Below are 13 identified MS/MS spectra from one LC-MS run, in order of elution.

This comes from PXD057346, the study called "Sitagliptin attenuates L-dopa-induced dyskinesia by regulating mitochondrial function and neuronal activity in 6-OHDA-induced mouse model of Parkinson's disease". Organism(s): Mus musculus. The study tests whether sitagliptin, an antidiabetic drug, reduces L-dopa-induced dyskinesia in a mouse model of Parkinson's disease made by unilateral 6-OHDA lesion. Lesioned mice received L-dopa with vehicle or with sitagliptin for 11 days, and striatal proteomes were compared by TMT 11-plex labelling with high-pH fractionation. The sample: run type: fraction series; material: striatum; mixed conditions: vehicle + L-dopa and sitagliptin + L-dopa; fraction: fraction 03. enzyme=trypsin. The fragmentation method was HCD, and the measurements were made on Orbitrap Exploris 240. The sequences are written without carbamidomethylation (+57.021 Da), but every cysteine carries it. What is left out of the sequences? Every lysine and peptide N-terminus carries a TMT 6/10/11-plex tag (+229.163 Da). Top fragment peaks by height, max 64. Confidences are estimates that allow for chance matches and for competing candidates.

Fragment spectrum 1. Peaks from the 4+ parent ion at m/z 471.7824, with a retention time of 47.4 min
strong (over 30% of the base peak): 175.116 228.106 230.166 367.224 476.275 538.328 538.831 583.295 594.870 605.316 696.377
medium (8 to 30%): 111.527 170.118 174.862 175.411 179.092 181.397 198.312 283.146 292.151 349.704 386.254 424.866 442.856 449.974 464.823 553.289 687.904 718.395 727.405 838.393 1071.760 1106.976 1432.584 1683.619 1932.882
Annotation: 175.116: y1 +R; 476.275: y4 +TSI; 605.316: y5 +E; 718.395: y6 +L; 538.328: y7^2 +K; 594.870: y8^2 +I; 367.224: b1 +H; 583.295: b3 +SE; 292.151: b3^2; 696.377: b4 +I; 283.146: b3-H2O^2; 230.166: cleaved tag
Top hit: HSEIIKLETSIR [confident]

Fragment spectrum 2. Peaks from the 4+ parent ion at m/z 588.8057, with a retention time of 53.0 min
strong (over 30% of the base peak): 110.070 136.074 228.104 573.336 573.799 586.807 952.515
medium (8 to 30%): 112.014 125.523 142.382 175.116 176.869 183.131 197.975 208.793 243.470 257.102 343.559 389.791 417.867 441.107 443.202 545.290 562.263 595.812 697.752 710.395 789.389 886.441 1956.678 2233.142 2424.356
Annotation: 175.116: y1 +R; 562.263: y4 +SHY; 789.389: y6 +QV; 886.441: y7 +P; 573.336: b3 +TLE; 710.395: b4 +H; 952.515: b6 +LE; 545.290: b7^2 +H; 595.812: b8^2 +T; 586.807: b8-H2O^2; 110.070: Imm-H; 136.074: Imm-Y
Top hit: TLEHLEHTYLPQVSHYR [confident]

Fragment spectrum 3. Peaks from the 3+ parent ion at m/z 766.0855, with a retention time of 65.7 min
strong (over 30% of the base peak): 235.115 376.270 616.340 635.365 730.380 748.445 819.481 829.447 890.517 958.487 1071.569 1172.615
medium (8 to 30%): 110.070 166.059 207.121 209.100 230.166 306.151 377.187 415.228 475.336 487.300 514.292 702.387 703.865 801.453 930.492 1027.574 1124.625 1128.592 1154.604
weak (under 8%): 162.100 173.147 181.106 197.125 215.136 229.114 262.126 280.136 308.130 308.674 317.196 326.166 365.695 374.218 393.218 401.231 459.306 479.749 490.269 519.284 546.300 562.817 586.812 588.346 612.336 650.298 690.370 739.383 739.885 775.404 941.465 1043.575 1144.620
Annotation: 376.270: y1 +K; 475.336: y2 +V; 635.365: y3 +C; 748.445: y4 +I; 819.481: y5 +A; 890.517: y6 +A; 1027.574: y7 +H; 514.292: y7^2; 1124.625: y8 +P; 562.817: y8^2; 317.196: b1 +S; 374.218: b2 +G; 487.300: b3 +L; 616.340: b4 +E; 730.380: b5 +N; 829.447: b6 +V; 958.487: b7 +E; 1071.569: b8 +L; 1172.615: b9 +T; 703.865: b11^2 +PH; 739.383: b12^2 +A; 941.465: b7-NH3; 1154.604: b9-H2O; 459.306: a3; 588.346: a4; 702.387: a5; 801.453: a6; 930.492: a7; 1043.575: a8; 1144.620: a9; 181.106: HA-CO internal; 197.125: LT-H2O internal; 207.121: PH-CO internal; 209.100: HA internal; 215.136: LT internal; 229.114: VE internal; 235.115: PH internal; 280.136: HAA internal; 306.151: PHA internal; 377.187: PHAA internal; 393.218: HAAI internal; 490.269: PHAAI internal; 650.298: PHAAIC internal; 110.070: Imm-H; 230.166: cleaved tag; 739.885: b12^2 iso1
Top hit: SGLENVELTPHAAICVK [confident]

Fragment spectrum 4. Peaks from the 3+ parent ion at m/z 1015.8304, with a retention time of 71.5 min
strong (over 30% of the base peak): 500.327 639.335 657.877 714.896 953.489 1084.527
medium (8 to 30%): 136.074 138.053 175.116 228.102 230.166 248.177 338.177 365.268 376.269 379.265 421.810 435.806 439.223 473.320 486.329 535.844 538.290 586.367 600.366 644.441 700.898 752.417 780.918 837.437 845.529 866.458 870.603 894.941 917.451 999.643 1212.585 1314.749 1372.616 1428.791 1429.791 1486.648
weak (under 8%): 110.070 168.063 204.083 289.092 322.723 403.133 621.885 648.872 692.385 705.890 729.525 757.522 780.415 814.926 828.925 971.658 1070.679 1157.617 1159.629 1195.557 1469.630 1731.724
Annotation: 175.116: y1 +R; 338.177: y2 +Y; 439.223: y3 +T; 538.290: y4 +V; 639.335: y5 +T; 752.417: y6 +I; 866.458: y7 +N; 953.489: y8 +S; 1084.527: y9 +M; 1212.585: y10 +Q; 1372.616: y11 +C; 1486.648: y12 +N; 1731.724: y14 +NM; 644.441: b2 +GK; 322.723: b2^2; 757.522: b3 +L; 379.265: b3^2; 870.603: b4 +I; 435.806: b4^2; 999.643: b5 +E; 500.327: b5^2; 1070.679: b6 +A; 535.844: b6^2; 600.366: b7^2 +E; 1314.749: b8 +D; 657.877: b8^2; 1428.791: b9 +N; 714.896: b9^2; 780.415: b10^2 +M; 837.437: b11^2 +N; 917.451: b12^2 +C; 1195.557: y10-NH3; 1469.630: y12-NH3; 648.872: b8-H2O^2; 705.890: b9-H2O^2; 828.925: b11-NH3^2; 729.525: a3; 289.092: CQ internal; 403.133: NCQ internal; 136.074: Imm-Y; 230.166: cleaved tag; 780.918: b10^2 iso1; 1429.791: b9 iso1
Top hit: GKLIEAEDNMNCQMSNITVTYR [confident]

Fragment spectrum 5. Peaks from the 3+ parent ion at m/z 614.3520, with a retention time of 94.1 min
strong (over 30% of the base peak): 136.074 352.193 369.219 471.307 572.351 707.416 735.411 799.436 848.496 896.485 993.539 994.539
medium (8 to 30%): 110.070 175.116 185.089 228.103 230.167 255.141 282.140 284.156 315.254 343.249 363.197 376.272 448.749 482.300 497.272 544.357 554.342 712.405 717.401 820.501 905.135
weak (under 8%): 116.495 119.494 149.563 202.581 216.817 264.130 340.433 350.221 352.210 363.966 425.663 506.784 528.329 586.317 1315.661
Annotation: 175.116: y1 +R; 369.219: y3 +PP; 482.300: y4 +L; 712.405: y6 +VM; 799.436: y7 +S; 896.485: y8 +P; 448.749: y8^2; 993.539: y9 +P; 497.272: y9^2; 343.249: b1 +L; 471.307: b2 +Q; 572.351: b3 +T; 735.411: b4 +Y; 848.496: b5 +L; 255.141: y2-NH3; 352.193: y3-NH3; 554.342: b3-H2O; 717.401: b4-H2O; 315.254: a1; 544.357: a3; 707.416: a4; 820.501: a5; 185.089: PS internal; 264.130: PPS-H2O internal; 282.140: PPS internal; 284.156: PSV internal; 136.074: Imm-Y; 230.167: cleaved tag; 994.539: y9 iso1
Top hit: LQTYLPPSVMLPPR [fairly confident]

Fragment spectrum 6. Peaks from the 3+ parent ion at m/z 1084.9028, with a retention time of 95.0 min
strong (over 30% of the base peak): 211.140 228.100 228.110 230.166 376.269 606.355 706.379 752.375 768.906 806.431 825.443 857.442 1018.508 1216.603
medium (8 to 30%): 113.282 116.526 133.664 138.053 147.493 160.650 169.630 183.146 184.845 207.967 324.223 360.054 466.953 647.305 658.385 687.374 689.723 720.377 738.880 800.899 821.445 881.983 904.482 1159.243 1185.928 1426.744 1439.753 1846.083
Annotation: 376.269: y1 +K; 606.355: y3 +TE; 806.431: y5 +AE; 1018.508: y7 +PD; 1216.603: y9 +PT; 1426.744: y11 +PL; 687.374: b4; 647.305: b9^2; 752.375: b11^2 +PI; 800.899: b12^2 +P; 857.442: b13^2 +I; 1439.753: b11-CH4SO; 324.223: IPI internal; 230.166: cleaved tag
Top hit: LTQDSRM(+15.99)ESPIPILPLPTPDAETEK [fairly confident]

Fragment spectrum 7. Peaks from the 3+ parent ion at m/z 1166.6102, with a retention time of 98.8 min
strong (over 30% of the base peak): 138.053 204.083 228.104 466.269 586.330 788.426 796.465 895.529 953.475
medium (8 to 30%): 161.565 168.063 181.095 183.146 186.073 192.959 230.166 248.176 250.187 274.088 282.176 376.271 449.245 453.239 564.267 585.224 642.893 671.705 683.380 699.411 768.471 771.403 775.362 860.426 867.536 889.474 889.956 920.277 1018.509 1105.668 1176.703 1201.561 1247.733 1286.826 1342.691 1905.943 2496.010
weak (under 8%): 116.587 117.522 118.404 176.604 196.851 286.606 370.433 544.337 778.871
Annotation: 466.269: y4; 788.426: y7 +PPQ; 889.474: y8 +T; 1018.509: y9 +E; 1342.691: y12 +PNL; 1905.943: y18; 953.475: y18^2; 586.330: b3 +LQD; 683.380: b4 +P; 796.465: b5 +L; 895.529: b6 +V; 1105.668: b8 +PI; 1176.703: b9 +A; 1247.733: b10 +A; 449.245: y4-NH3; 771.403: y7-NH3; 768.471: a5; 867.536: a6; 282.176: PIA internal; 453.239: QPNL internal; 564.267: PPSGPQ internal; 230.166: cleaved tag
Top hit: LQDPLVPIAAPTM(+15.99)PPSGPQPNLETPPQPPPR [fairly confident]

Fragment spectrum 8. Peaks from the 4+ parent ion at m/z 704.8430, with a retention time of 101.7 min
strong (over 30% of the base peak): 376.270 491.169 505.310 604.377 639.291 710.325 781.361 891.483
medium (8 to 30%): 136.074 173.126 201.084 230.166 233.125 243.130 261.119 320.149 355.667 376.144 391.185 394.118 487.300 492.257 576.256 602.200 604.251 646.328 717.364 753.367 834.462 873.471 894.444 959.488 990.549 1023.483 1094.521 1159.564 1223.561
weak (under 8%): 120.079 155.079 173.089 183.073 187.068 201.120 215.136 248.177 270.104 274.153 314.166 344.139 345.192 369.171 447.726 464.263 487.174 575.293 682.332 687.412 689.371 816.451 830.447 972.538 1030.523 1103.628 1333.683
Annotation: 376.270: y1 +K; 505.310: y2 +E; 604.377: y3 +V; 834.462: y5 +ET; 891.483: y6 +G; 990.549: y7 +V; 1103.628: y8 +I; 1333.683: y10 +DD; 345.192: b1 +D; 492.257: b2 +F; 639.291: b3 +M(+15.99); 710.325: b4 +A; 781.361: b5 +A; 894.444: b6 +L; 1023.483: b7 +E; 1094.521: b8 +A; 1223.561: b9 +E; 487.300: y2-H2O; 687.412: y4-H2O; 816.451: y5-H2O; 873.471: y6-H2O; 972.538: y7-H2O; 575.293: b3-CH4SO; 646.328: b4-CH4SO; 717.364: b5-CH4SO; 830.447: b6-CH4SO; 959.488: b7-CH4SO; 1030.523: b8-CH4SO; 1159.564: b9-CH4SO; 464.263: a2; 682.332: a4; 753.367: a5; 173.089: EA-CO internal; 173.126: TV-CO internal; 183.073: EA-H2O internal; 187.068: GE internal; 201.084: EA internal; 201.120: TV internal; 215.136: LE-CO internal; 233.125: PY-CO internal; 243.130: LE internal; 261.119: PY internal; 314.166: ALE internal; 344.139: DDI internal; 376.144: PYD internal; 394.118: YDD internal; 491.169: PYDD internal; 604.251: PYDDI internal; 120.079: Imm-F; 136.074: Imm-Y; 230.166: cleaved tag
Top hit: DFM(+15.99)AALEAEPYDDIVGETVEK [confident]

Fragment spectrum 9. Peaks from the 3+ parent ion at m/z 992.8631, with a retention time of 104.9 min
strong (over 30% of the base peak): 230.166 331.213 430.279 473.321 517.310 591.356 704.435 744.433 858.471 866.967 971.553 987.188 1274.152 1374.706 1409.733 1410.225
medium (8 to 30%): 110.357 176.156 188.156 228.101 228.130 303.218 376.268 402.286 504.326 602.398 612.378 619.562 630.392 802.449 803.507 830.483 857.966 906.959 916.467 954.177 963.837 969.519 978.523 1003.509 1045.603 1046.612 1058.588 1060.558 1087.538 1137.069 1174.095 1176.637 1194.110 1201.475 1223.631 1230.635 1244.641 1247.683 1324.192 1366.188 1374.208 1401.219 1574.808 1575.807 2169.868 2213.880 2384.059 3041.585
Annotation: 504.326: y3 +GKA; 591.356: y4 +S; 704.435: y5 +L; 803.507: y6 +V; 1045.603: y8 +QN; 1176.637: y9 +M; 1247.683: y10 +A; 802.449: y13^2 +VTR; 866.967: y14^2 +E; 1003.509: y17^2 +SAD; 1174.095: y20^2 +NNL; 1230.635: y21^2 +L; 1274.152: y22^2 +S; 331.213: b1 +T; 430.279: b2 +V; 517.310: b3 +S; 630.392: b4 +L; 744.433: b5 +N; 858.471: b6 +N; 971.553: b7 +L; 1058.588: b8 +S; 1244.641: b10 +AD; 1087.538: b18^2; 1137.069: b19^2 +V; 857.966: y14-H2O^2; 612.378: b4-H2O; 303.218: a1; 402.286: a2; 602.398: a4; 830.483: a6; 987.188: precursor-NH3^3; 228.130: LN internal; 230.166: cleaved tag; 1046.612: y8 iso1
Top hit: TVSLNNLSADEVTRAMQNVLSGKA [confident]

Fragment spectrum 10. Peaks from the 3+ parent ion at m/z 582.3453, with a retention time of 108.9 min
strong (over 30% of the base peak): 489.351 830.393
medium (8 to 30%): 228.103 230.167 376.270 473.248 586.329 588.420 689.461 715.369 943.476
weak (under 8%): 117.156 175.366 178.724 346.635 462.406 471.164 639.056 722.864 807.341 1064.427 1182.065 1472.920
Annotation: 376.270: y1 +K; 489.351: y2 +L; 588.420: y3 +V; 689.461: y4 +T; 473.248: b3 +DGA; 586.329: b4 +I; 715.369: b5 +E; 830.393: b6 +D; 943.476: b7 +I; 230.167: cleaved tag
Top hit: DGAIEDIITVLK [confident]

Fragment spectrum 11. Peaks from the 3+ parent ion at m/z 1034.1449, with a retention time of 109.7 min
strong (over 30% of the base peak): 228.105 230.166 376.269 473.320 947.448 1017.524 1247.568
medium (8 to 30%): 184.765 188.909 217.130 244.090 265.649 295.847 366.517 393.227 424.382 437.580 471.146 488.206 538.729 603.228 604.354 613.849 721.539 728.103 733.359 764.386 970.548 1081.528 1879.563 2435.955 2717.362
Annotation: 376.269: y1 +K; 473.320: y2 +P; 604.354: y3 +M; 764.386: y4 +C; 1081.528: y7 +GM(+15.99)L; 393.227: b1 +Y; 733.359: b4 +PEN; 947.448: b6 +VD; 1247.568: b8 +WN; 1017.524: y7-CH4SO; 244.090: EN internal; 488.206: PFDQ internal; 603.228: PFDQD internal; 230.166: cleaved tag
Top hit: YPENVDWNPFDQDAVGM(+15.99)LCMPK [fairly confident]

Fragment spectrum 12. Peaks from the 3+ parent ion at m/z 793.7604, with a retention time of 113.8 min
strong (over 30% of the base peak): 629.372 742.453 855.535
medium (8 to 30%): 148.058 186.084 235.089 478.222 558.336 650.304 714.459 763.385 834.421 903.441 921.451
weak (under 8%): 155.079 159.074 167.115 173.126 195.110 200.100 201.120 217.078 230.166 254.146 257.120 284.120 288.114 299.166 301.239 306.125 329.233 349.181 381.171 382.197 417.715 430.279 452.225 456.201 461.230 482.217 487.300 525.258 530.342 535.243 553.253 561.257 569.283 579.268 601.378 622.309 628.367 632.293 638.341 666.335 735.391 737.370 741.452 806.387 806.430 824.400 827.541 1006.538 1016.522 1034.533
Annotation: 148.058: y1 +E; 235.089: y2 +S; 306.125: y3 +A; 329.233: b1 +V; 430.279: b2 +T; 487.300: b3 +G; 558.336: b4 +A; 629.372: b5 +A; 742.453: b6 +L; 855.535: b7 +I; 217.078: y2-H2O; 288.114: y3-H2O; 301.239: a1; 530.342: a4; 601.378: a5; 714.459: a6; 827.541: a7; 155.079: PG internal; 159.074: TG internal; 167.115: PP-CO internal; 173.126: SL-CO internal; 186.084: GQ internal; 195.110: PP internal; 200.100: QA internal; 201.120: SL internal; 257.120: GQA internal; 284.120: PGE internal; 299.166: LGQ internal; 349.181: PPPG internal; 381.171: PPGE internal; 456.201: PGETA internal; 478.222: PPPGE internal; 482.217: PPGET internal; 553.253: PPGETA internal; 569.283: PGETAL internal; 579.268: PPPGET internal; 230.166: cleaved tag
Top hit: VTGAALIPPPGETALASLGQASE [fairly confident]

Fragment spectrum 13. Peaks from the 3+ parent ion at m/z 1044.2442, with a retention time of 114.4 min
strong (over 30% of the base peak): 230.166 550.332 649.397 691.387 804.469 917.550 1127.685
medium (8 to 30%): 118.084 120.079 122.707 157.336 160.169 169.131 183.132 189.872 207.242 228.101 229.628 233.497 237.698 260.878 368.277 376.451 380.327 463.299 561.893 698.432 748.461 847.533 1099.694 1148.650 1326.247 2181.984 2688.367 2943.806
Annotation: 463.299: y2 +SK; 550.332: y3 +S; 649.397: y4 +V; 748.461: y5 +V; 847.533: y6 +V; 1148.650: y9 +SDV; 691.387: b4; 804.469: b5 +I; 917.550: b6 +L; 1127.685: b8 +PL; 1099.694: a8; 230.166: cleaved tag
Top hit: YGIQILPLPVMGGQSQASDVVVVSSK [fairly confident]